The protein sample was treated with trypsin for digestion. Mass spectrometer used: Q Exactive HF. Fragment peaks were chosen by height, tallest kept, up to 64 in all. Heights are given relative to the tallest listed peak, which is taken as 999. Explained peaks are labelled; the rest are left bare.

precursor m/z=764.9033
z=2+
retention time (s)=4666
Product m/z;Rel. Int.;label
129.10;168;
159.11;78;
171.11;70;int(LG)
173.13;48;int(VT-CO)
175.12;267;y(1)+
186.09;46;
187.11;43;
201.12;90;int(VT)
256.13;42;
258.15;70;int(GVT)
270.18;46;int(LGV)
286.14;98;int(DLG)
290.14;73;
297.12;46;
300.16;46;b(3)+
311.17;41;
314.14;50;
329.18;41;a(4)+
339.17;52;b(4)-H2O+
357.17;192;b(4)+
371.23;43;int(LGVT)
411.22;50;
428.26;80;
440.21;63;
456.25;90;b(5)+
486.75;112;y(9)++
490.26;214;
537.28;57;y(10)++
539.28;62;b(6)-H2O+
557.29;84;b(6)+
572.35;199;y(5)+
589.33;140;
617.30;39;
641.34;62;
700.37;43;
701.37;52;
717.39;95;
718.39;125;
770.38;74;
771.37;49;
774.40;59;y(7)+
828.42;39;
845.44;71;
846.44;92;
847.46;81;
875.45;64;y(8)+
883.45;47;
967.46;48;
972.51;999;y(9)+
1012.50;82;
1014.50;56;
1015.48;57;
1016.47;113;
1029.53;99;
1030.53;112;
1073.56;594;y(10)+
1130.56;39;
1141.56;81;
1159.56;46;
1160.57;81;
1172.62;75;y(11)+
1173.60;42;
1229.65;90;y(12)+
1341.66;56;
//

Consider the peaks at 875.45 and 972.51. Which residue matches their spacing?
Subtraction gives 97.06, which matches the residue mass of proline (P) (97.05).

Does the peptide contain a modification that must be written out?
No, none to report.

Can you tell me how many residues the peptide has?
It has 15 residues.

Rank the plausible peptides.
ADLGVTPTSDGNIIR
Conf.: 99%
Close rivals: none

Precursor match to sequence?
A theoretical m/z of 764.9019 puts the error at +1.8 ppm.

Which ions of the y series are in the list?
y1, y5, y7, y8, y9, y10, y11 and y12.

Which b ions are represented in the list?
b3, b4, b5 and b6.

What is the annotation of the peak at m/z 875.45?
The m/z 875.45 peak is y(8)+, meaning the last 8 residues (TSDGNIIR), charge 1+.